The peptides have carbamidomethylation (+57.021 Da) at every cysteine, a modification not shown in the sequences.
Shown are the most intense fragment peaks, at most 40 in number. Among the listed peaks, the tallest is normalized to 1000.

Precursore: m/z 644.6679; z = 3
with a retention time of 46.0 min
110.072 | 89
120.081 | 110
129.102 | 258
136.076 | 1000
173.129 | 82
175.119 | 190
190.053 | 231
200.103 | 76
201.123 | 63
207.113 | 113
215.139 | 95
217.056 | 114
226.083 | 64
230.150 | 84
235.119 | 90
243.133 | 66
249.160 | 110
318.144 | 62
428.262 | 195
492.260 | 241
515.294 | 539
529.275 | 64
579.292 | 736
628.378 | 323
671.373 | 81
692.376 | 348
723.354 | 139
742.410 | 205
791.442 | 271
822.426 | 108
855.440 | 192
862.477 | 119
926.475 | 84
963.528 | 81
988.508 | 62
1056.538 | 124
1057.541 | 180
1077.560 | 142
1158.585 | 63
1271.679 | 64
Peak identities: 175.119 y1 +R; 492.260 y4 +GM[+15.9949]L; 579.292 y5 +S; 692.376 y6 +L; 855.440 y7 +Y; 926.475 y8 +A; 230.150 b2 +TK; 671.373 b6; 742.410 b7 +A; 1077.560 b10 +YTA; 428.262 y4-CH4SO; 515.294 y5-CH4SO; 628.378 y6-CH4SO; 791.442 y7-CH4SO; 862.477 y8-CH4SO; 963.528 y9-CH4SO; 988.508 b9-H2O; 173.129 internal-LS-CO; 200.103 internal-AQ; 201.123 internal-LS; 215.139 internal-LE-CO; 243.133 internal-LE; 136.076 imm(Y)
Top hit: TKLEAQAYTAYLSGM[+15.9949]LR (confidence 0.99)
Elemental formula: C85H138N22O27S; Theoretical neutral mass: 1930.9822 Da; Cleavages seen: 9 of 16; Protein: Signal recognition particle subunit SRP68 (SRP68, Q9UHB9); Organism: Homo sapiens

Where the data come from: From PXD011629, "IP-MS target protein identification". Monoclonal antibodies were used to immunoprecipitate their target proteins from cell culture extracts, maize or zebrafish tissue lysates. The specific bands, identified by comparison with a negative antibody control on SDS-PAGE and Western blot, were excised and analysed by LC-MS/MS to identify the antigen. Experimental condition: material: SDS-PAGE gel band of immunoprecipitate; treatment: immunoprecipitation with monoclonal antibody; extract: antibody pull-down, in-gel digest. The protease used was trypsin. Precursor fragmentation: HCD.